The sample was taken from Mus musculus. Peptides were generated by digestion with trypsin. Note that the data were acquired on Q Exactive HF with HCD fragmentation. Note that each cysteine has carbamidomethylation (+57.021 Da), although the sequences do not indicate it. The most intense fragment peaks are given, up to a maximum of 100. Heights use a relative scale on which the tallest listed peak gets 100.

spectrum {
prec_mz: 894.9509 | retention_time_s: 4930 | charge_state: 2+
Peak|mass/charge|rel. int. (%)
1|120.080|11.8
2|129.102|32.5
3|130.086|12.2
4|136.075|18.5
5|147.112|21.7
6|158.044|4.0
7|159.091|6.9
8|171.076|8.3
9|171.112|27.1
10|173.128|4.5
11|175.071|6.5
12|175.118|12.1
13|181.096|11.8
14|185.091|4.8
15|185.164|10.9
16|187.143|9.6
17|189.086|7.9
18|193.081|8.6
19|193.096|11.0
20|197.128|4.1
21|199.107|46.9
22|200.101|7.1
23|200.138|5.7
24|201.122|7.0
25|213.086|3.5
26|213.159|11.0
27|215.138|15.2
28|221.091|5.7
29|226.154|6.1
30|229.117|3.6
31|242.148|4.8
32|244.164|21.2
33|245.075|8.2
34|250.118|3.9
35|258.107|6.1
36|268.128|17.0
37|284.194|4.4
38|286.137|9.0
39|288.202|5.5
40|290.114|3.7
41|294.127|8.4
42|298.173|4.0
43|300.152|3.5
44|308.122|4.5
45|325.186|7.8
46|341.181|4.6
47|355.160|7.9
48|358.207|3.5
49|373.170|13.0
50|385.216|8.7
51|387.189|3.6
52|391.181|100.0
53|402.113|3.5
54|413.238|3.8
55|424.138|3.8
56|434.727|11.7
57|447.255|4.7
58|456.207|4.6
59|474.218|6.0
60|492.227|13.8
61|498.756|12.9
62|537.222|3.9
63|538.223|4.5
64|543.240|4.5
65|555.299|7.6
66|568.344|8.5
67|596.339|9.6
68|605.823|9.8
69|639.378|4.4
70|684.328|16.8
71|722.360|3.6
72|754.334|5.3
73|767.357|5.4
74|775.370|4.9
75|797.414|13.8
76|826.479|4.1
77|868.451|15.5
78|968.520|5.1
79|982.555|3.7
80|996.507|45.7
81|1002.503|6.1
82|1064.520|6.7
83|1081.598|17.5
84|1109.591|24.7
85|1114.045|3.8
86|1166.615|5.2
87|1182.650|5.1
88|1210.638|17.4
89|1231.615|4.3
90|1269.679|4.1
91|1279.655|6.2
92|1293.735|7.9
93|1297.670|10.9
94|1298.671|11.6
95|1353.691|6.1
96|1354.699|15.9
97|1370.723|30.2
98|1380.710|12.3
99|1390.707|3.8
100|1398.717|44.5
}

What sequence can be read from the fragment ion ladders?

Taking the precursor at m/z 894.9509 with its charge of 2+, we get a neutral mass of 1787.887 Da.

y ions in order from the C-terminus, measured from water plus a proton (19.018):
y2 193.081: +174.063 = perhaps S + S
y3 294.127: +101.046 = T
y4 391.181: +97.054 = P
y5 492.227: +101.046 = T
The gap from the last y ion to the whole peptide (MH+) is 1296.67, which corresponds to an unread stretch

Beginning at a proton (1.007), read the b ions from the N-terminus:
b2 229.117: +228.110 = a gap that may be D + L/I, or E + V, or M + P (this step gives no order)
b3 385.216: +156.099 = R
b? 684.328: +299.112 = an unread stretch
b? 797.414: +113.086 = L/I
b? 868.451: +71.037 = A
b? 996.507: +128.056 = Q
b? 1109.591: +113.084 = L/I
b? 1210.638: +101.047 = T
b? 1297.670: +87.032 = S
b? 1398.717: +101.047 = T

The steps fix <gap 228.110>R<gap 299.112>LAQLTSTPT<gap 174.063>, where a mass stands for residues that they leave open. Each L may be isoleucine.

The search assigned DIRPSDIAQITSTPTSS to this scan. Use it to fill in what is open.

The gap of 228.110 is DI, calculated 228.111.
The gap of 299.112 is PSD, calculated 299.112.
The gap of 174.063 is SS, calculated 174.064.
The peptide's calculated mass is 1787.890 Da.

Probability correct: 99%
Interpreted peaks:
193.081: y(2)
294.127: y(3)
391.181: y(4)
492.227: y(5)
229.117: b(2)
385.216: b(3)
684.328: b(6)
797.414: b(7)
868.451: b(8)
434.727: b(8)(2+)
996.507: b(9)
498.756: b(9)(2+)
1109.591: b(10)
555.299: b(10)(2+)
1210.638: b(11)
605.823: b(11)(2+)
1297.670: b(12)
1398.717: b(13)
175.071: y(2)-18
373.170: y(4)-18
474.218: y(5)-18
1279.655: b(12)-18
1380.710: b(13)-18
201.122: a(2)
1081.598: a(10)
1182.650: a(11)
1269.679: a(12)
1370.723: a(13)
268.128: int(STP-18)
286.137: int(STP)
300.152: int(DIA)
1298.671: b(12)+i